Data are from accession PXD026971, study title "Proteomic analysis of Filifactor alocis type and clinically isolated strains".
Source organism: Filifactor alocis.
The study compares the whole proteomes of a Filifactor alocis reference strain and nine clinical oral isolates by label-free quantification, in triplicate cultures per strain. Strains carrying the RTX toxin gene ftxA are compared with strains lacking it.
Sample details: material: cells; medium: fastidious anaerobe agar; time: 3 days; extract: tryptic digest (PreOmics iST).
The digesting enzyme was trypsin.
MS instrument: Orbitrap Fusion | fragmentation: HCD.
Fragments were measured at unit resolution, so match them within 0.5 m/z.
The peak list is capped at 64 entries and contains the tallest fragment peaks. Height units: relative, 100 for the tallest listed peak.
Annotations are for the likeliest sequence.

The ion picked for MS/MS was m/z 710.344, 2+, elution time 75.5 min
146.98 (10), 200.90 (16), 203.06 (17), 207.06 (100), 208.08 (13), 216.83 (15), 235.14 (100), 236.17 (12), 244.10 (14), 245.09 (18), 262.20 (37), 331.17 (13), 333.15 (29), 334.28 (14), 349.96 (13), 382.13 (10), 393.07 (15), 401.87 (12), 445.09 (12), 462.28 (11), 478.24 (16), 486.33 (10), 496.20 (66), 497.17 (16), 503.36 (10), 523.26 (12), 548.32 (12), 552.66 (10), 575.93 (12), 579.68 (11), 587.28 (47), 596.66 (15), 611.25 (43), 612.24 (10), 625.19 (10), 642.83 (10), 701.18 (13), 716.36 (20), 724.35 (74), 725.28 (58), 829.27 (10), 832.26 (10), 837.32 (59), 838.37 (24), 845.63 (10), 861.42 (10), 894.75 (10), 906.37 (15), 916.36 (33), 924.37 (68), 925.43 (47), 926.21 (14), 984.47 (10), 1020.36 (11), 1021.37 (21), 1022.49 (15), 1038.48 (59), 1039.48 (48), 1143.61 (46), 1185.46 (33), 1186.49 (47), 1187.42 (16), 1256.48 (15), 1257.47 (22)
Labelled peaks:
m/z 146.98: y(1)
m/z 333.15: y(3)
m/z 611.25: y(5)
m/z 724.35: y(6)
m/z 837.32: y(7)
m/z 1038.48: y(9)
m/z 1185.46: y(10)
m/z 235.14: b(2)
m/z 382.13: b(3)
m/z 906.37: b(8)-18
m/z 207.06: a(2)
m/z 478.24: y(4)-18 or b(4)-18
m/z 496.20: y(4) or b(4)
m/z 924.37: y(8) or b(8)
m/z 1256.48: b(11)-17 or y(11)
m/z 701.18: precursor-18^2+
m/z 612.24: y(5) isotope
m/z 838.37: y(7) isotope
m/z 1039.48: y(9) isotope
ID: YAFNSIIDYGEK (99%)
Molecular formula: C66H94N14O21
Calculated mass: 1418.6718 Da
Explained intensity: 49%
Order taken from the database: Y1-A2, N4-S5, D8-Y9, G10-E11